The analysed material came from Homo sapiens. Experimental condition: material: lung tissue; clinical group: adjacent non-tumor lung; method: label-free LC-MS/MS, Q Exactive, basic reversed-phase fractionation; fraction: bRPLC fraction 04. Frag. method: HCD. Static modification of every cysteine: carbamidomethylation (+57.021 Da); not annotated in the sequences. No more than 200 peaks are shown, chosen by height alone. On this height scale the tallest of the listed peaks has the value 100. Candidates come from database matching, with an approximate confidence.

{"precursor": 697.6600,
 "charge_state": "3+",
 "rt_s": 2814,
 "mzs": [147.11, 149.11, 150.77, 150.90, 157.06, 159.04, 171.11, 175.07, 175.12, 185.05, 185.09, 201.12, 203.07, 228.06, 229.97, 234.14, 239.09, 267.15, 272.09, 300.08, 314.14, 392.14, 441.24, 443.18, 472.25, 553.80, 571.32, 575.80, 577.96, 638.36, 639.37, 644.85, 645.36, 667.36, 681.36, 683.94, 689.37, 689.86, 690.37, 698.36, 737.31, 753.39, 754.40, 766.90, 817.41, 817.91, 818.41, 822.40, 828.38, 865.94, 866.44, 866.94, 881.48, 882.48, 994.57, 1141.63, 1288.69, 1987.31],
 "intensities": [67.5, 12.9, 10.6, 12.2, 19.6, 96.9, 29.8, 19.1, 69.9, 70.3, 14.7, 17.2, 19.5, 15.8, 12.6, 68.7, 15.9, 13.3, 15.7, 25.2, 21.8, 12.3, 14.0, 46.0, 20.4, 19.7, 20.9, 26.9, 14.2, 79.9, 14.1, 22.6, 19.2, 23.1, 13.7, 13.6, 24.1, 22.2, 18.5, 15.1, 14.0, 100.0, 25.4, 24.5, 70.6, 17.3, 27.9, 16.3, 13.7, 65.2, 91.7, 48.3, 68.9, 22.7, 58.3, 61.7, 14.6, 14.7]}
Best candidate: (+43.01)-N(+0.98)SDPTDEFFLKDFSTKR, probability 0.99
PTMs: carbamylation on the N-terminus and deamidation on N1; Molecular formula: C92H135N23O33; Monoisotopic mass: 2089.9593 Da; Precursor error: -0.5 ppm; From protein: Collagen alpha-3(VI) chain (COL6A3, P12111); Position in protein: 1684-1700; Measured neutral mass: 2089.958 Da; Residues whose order the peaks leave open: S2-D3, T5-E7, F13-K16
Explained peaks:
y(6)	753.39
b(1)	159.04
y(14)++ M+1	866.44
y(5)	638.36
y(13)++	817.41
int(SD-H2O)	185.05
y(1)	175.12
y(7)	881.48
y(14)++	865.94
y(9)	1141.63
y(8)	994.57
y(14)++ M+2	866.94
int(PTDE)	443.18
y(13)++ M+2	818.41
y(6) M+1	754.40
y(7) M+1	882.48
y(10)++	644.85
int(DPT)	314.14
y(9)++	571.32
int(SD)	203.07
y(10)++ M+1	645.36
int(SD-CO)	175.07
y(13)++ M+1	817.91
b(2)-H2O	228.06
y(10)	1288.69
int(PTDEFF)	737.31
y(7)++	441.24
int(DEF)	392.14